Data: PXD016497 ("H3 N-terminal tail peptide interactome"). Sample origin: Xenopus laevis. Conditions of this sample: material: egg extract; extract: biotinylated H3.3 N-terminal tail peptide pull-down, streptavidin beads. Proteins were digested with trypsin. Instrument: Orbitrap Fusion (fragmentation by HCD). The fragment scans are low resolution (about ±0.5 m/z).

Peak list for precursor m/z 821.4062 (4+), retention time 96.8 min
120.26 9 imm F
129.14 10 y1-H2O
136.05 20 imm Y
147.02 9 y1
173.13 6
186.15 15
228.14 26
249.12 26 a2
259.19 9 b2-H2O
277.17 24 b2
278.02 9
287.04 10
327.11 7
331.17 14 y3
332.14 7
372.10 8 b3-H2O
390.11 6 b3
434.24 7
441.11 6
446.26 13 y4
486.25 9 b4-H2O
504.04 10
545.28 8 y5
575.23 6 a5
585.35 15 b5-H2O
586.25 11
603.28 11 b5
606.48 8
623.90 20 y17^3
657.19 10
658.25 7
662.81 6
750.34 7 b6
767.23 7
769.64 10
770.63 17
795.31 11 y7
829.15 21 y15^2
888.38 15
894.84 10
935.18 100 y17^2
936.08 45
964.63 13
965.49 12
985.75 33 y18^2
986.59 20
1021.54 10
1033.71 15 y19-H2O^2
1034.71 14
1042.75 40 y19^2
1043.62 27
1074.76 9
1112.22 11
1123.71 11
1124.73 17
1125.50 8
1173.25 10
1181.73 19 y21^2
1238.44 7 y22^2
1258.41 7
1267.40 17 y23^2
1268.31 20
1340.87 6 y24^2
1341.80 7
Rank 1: EFLNVFGNDYNTPDGTGVRDYIHIVDLAK [very strong]
PTMs: none
Chemical formula: C148H220N38O47
Theoretical neutral mass: 3281.5993 Da
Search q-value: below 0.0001
Neutral mass: 3281.596 Da
Residues the ladder does not order: E1-F2, N4-V5, D9-Y10, P13-D14, G15-I22, H23-I24, L27-A28